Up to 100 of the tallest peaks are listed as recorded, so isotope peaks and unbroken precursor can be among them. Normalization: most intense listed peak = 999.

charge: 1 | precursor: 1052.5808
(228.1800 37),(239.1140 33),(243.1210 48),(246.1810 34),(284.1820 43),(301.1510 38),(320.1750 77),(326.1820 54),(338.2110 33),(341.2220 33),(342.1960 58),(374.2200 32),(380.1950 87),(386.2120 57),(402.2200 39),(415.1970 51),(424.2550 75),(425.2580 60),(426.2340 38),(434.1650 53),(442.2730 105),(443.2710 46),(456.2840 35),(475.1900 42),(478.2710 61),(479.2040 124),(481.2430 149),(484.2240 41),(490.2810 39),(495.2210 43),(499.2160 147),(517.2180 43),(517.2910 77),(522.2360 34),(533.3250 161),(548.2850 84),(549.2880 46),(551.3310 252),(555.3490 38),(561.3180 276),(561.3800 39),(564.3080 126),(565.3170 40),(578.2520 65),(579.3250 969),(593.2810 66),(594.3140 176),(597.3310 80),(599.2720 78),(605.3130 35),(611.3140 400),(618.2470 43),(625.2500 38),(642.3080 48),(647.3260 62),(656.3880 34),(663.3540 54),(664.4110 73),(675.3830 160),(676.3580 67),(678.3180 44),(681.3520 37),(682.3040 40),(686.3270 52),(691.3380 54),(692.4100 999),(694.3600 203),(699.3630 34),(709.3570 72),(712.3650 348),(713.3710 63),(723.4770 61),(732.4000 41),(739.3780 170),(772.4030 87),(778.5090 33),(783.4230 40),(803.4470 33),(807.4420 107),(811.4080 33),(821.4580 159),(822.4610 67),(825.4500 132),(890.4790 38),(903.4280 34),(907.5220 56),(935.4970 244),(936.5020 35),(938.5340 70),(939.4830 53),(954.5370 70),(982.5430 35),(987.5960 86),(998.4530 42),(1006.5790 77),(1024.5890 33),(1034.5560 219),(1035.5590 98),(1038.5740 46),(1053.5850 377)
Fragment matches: y(5) 611.31, y(6) 712.37, y(7) 825.45, y(8) 938.53, b(3) 341.22, b(4) 442.27, b(5) 579.33, b(6) 692.41, b(7) 821.46, b(8) 935.50, y(6)-H2O 694.36, y(7)-H2O 807.44, b(4)-H2O 424.26, b(5)-H2O 561.32, b(6)-NH3 675.38, b(7)-H2O 803.45, a(5) 551.33, a(6) 664.41, parent-H2O 1034.56, internal TH 239.11, internal HIE 380.20, internal THIE 481.24, b(4) isotope 443.27, y(6) isotope 713.37, b(7) isotope 822.46, b(8) isotope 936.50, parent-H2O isotope 1035.56
Proposed peptide: NLLTHIENV
Probability: 99%
Formula: C46H77N13O15
Theoretical neutral mass: 1051.5662 Da
Mass error: +6.9 ppm
Backbone bonds with an ion: 8 of 8
Source protein: PHD finger protein 20-like protein 1 (PHF20L1, A8MW92)

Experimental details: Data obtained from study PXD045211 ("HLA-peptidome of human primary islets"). The sample material stems from Homo sapiens. Sample conditions: material: pancreatic islets; clinical group: non-diabetic donor; treatment: none (untreated); extract: HLA class I-bound peptides (W6/32 immunoprecipitation). The experiment did not involve protease digestion of the sample. Measured on timsTOF SCP.